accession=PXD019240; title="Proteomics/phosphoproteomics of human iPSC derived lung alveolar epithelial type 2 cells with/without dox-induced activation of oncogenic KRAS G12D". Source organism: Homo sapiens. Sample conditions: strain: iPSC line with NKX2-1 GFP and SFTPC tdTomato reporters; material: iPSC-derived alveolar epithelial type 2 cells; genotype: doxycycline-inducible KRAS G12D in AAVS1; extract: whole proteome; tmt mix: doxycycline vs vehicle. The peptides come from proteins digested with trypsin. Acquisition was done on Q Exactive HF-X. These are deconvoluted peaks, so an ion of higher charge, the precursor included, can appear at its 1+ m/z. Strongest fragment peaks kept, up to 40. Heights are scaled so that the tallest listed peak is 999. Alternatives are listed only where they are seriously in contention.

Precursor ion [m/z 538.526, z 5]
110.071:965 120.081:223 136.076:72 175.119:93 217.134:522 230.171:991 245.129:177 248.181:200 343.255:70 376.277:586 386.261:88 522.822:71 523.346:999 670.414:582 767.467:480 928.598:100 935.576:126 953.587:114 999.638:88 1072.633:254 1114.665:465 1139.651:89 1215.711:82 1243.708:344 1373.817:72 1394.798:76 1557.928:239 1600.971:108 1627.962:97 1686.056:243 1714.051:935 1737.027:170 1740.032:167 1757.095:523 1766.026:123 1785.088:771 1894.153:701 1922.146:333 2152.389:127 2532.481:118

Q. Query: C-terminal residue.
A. Residue: lysine (K).

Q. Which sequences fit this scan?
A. [TMT6plex]-LGK[TMT6plex]NGADEIK[TMT6plex]AHPFFK[TMT6plex] [very high, 99%]

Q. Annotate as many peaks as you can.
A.
110.07 imm. H
120.08 imm. F
217.13 int PF-CO
230.17 tag ion
245.13 int PF
343.26 b(1)
376.28 y(1)
523.35 y(2)
670.41 y(3)
767.47 y(4)
928.60 b(5)
999.64 b(6)
1114.67 b(7)
1215.71 a(8)
1243.71 b(8)
1557.93 y(9)-NH3
1686.06 a(10)
1714.05 b(10)
1757.10 a(11)
1785.09 b(11)
1894.15 a(12)
1922.15 b(12)

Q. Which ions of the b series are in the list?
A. b1, b5, b6, b7, b8, b10, b11 and b12.

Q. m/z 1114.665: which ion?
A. m/z: 1114.665 | Ion: b(7) | Description: the first 7 residues (LGKNGAD), charge 1+

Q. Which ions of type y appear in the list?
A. y1, y2, y3 and y4.